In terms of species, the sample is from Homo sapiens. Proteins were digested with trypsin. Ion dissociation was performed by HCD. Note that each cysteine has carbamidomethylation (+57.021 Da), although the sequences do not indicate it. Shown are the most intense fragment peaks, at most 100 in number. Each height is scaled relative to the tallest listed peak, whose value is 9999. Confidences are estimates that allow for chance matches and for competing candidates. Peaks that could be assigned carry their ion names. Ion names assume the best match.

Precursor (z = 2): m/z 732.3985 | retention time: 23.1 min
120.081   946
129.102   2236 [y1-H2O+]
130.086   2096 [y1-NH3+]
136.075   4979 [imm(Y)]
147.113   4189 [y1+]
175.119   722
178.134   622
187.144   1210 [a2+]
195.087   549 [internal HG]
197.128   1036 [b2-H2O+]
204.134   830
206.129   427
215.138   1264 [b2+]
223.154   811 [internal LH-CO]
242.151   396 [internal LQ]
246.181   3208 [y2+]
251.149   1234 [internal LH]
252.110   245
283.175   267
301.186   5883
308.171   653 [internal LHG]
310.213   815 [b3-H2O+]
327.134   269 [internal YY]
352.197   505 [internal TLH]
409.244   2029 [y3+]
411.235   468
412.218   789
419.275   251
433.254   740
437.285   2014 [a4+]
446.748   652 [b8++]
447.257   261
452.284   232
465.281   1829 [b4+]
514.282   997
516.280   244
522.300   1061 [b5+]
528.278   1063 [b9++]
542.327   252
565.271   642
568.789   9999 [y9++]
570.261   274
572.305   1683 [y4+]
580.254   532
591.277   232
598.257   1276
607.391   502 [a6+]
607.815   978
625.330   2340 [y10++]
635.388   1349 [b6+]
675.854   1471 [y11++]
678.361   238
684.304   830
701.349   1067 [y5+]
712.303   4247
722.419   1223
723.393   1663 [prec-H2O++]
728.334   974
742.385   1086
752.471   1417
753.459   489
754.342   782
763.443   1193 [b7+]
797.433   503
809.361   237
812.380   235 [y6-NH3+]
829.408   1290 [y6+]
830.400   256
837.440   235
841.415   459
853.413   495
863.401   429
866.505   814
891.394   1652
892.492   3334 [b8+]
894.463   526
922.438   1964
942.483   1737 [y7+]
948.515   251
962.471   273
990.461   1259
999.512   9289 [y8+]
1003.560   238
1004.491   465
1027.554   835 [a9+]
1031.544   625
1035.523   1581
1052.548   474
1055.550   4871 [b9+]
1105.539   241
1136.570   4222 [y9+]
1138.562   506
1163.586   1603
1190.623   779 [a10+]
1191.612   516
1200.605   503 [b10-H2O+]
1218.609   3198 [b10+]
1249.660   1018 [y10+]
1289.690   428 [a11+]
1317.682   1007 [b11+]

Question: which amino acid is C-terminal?
The residue is lysine (K).

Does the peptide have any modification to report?
Reportable modification: yes; deamidation on Q8.

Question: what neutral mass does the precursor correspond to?
1462.782 Da [(m/z − 1.00728) × 2].

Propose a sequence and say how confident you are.
- LTLHGLQQ(+0.98)YYVK, high, 99%

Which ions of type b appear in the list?
b2, b4, b5, b6, b7, b8, b9, b10 and b11.